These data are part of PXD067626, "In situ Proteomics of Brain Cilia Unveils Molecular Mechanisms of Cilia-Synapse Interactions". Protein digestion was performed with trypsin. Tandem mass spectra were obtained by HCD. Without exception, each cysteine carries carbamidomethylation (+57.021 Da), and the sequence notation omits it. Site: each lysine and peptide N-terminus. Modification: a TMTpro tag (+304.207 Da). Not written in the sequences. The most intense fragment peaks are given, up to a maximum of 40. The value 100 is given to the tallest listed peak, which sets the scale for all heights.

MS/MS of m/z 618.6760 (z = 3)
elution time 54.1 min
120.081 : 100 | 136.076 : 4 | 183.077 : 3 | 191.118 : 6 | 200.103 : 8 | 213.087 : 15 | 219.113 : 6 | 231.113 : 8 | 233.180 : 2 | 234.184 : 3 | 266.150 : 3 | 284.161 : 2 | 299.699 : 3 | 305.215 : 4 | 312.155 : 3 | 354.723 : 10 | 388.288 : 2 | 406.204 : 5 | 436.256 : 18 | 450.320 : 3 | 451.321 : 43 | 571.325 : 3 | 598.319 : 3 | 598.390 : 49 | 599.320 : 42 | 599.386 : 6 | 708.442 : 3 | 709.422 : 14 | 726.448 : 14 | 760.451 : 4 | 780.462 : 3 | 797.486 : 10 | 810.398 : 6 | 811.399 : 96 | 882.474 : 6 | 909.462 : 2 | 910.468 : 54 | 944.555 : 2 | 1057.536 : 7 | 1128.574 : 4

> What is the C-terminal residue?
Lysine (K)

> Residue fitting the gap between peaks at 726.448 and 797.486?
Here the gap is 71.038, a match for alanine (A) with its residue mass of 71.037.

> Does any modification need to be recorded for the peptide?
No, nothing to report.

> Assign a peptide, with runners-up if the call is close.
MYPDVFAQFK [0.99]

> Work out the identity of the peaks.
mz,ion
120.08,F immonium
136.08,Y immonium
191.12,FA-28 internal
200.10,AQ internal
213.09,PD internal
219.11,FA internal
299.70,y2^2
305.22,cleaved tag
312.16,PDV internal
436.26,b1
451.32,y1
571.33,a2
598.39,y2
599.32,b2
708.44,y3-18
709.42,y3-17
726.45,y3
780.46,y4-17
797.49,y4
811.40,b4
882.47,a5
910.47,b5
944.56,y5
1057.54,b6
1128.57,b7

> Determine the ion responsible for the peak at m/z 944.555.
The peak at m/z 944.555 is assigned to y5, which represents the last 5 residues (FAQFK), charge 1+.

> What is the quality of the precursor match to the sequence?
Compared with the calculated m/z (618.6754), the error amounts to +1.0 ppm.

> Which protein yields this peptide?
Pyruvate carboxylase, mitochondrial (Pc, Q05920), residues 1012 to 1021; the same sequence is also encoded elsewhere (other genes: 1).